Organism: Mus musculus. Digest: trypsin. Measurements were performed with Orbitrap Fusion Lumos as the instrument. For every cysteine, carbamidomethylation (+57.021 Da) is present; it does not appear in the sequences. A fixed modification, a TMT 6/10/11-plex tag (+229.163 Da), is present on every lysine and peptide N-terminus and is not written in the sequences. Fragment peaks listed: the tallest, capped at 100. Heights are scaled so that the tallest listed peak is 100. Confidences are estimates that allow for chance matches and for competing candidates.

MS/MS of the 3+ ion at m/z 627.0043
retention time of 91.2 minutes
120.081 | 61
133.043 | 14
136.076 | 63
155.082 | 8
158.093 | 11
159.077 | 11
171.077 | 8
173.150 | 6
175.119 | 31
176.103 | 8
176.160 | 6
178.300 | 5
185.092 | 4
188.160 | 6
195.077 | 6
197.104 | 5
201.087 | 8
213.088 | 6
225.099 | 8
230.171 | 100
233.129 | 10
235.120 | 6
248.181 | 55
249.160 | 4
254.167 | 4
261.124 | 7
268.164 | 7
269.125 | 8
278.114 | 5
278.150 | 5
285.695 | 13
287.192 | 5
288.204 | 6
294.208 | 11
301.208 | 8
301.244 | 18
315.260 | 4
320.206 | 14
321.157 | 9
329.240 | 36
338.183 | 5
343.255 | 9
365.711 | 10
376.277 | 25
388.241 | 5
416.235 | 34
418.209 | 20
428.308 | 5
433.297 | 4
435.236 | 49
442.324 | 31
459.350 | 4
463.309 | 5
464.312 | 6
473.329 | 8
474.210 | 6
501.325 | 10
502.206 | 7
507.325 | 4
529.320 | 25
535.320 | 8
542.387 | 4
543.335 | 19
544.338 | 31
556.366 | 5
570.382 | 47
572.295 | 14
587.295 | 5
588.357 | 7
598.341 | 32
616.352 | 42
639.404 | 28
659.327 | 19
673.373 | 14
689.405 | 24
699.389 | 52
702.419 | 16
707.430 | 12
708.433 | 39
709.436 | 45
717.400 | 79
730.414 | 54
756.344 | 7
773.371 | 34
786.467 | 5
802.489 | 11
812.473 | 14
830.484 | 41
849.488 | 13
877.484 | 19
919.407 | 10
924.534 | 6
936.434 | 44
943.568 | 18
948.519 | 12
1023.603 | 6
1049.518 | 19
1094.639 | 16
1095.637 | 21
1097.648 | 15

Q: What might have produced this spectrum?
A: GELSTLLYNSHPYR (very strong, 99%)

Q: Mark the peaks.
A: y1 175.119; y2 338.183; y3 435.236; y4 572.295; y5 659.327; y6 773.371; y7 936.434; y8 1049.518; b1 287.192; b2 416.235; b3 529.320; b4 616.352; b5 717.400; b6 830.484; b7 943.568; y1-NH3 158.093; y2-NH3 321.157; y3-NH3 418.209; y6-NH3 756.344; y7-NH3 919.407; b4-H2O 598.341; b5-H2O 699.389; b6-H2O 812.473; a2 388.241; a3 501.325; a4 588.357; a5 689.405; a6 802.489; YNSH internal 502.206; Y immonium 136.076; tag ion 230.171

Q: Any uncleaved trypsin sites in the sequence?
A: Zero.

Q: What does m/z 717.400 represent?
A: The signal at m/z 717.400 corresponds to b5, namely the first 5 residues (GELST), charge 1+.

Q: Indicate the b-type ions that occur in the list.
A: b1, b2, b3, b4, b5, b6 and b7.